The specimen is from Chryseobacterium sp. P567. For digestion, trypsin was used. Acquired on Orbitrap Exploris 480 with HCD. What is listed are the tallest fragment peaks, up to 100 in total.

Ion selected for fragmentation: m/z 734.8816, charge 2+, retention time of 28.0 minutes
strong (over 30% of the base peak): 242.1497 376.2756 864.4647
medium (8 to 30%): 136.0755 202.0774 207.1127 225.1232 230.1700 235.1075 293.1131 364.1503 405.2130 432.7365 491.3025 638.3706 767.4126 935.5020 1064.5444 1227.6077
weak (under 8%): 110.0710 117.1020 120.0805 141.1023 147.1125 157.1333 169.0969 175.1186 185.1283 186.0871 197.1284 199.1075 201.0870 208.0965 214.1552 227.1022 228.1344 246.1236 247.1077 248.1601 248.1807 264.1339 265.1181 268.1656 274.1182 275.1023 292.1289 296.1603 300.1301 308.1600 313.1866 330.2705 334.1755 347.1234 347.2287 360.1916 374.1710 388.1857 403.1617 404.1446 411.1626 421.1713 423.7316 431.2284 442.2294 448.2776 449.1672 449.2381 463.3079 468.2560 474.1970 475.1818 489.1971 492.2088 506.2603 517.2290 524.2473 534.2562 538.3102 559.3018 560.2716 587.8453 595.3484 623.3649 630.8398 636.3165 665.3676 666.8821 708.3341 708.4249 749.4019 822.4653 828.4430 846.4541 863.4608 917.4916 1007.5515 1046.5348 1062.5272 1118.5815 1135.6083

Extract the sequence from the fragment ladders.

The neutral mass is 1467.749 Da for the 2+ precursor at m/z 734.8816.

Take water plus a proton (19.018) as the start and read the y series from the C-terminus:
y1 376.2756: +357.2578 = K(+229.16)
y2 491.3025: +115.0269 = D
y3 638.3706: +147.0681 = F
y4 767.4126: +129.0420 = E
y5 864.4647: +97.0521 = P
y6 935.5020: +71.0373 = A
y7 1064.5444: +129.0424 = E
y8 1227.6077: +163.0633 = Y
From the final y ion to the whole peptide (MH+): 241.15 = possibly L/I + Q

Here is the b series, read from the N-terminus and starting from a proton (1.007):
b2 242.1497: +241.1424 = possibly L/I + Q
b3 405.2130: +163.0633 = Y
b4 534.2562: +129.0432 = E

From these steps alone: [241.1424 Da]YEAPEFDK[TMT6plex].

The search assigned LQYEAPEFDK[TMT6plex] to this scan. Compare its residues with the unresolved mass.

Gap 241.1424 -> LQ (241.143)
The whole peptide comes to 1467.745 Da, against 1467.749 measured.

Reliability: very strong
Fragment ions: y(1)+ 376.2756 | y(2)+ 491.3025 | y(3)+ 638.3706 | y(4)+ 767.4126 | y(5)+ 864.4647 | y(5)++ 432.7365 | y(6)+ 935.5020 | y(6)++ 468.2560 | y(7)+ 1064.5444 | y(8)+ 1227.6077 | b(2)+ 242.1497 | b(3)+ 405.2130 | b(4)+ 534.2562 | y(4)-H2O+ 749.4019 | y(5)-H2O+ 846.4541 | y(5)-H2O++ 423.7316 | y(6)-H2O+ 917.4916 | y(7)-H2O+ 1046.5348 | b(2)-NH3+ 225.1232 | b(3)-NH3+ 388.1857 | b(4)-NH3+ 517.2290 | a(2)+ 214.1552 | a(4)+ 506.2603 | internal AP-CO 141.1023 | internal AP 169.0969 | internal PE-CO 199.1075 | internal EA 201.0870 | internal PE 227.1022 | internal QY-CO 264.1339 | internal YE-CO 265.1181 | internal YE-H2O 275.1023 | internal QY 292.1289 | internal YE 293.1131 | internal YEA 364.1503 | internal PEF 374.1710 | internal QYE-H2O 403.1617 | internal QYE 421.1713 | internal PEFD 489.1971 | internal QYEA 492.2088 | F immonium 120.0805 | Y immonium 136.0755 | tag ion 230.1700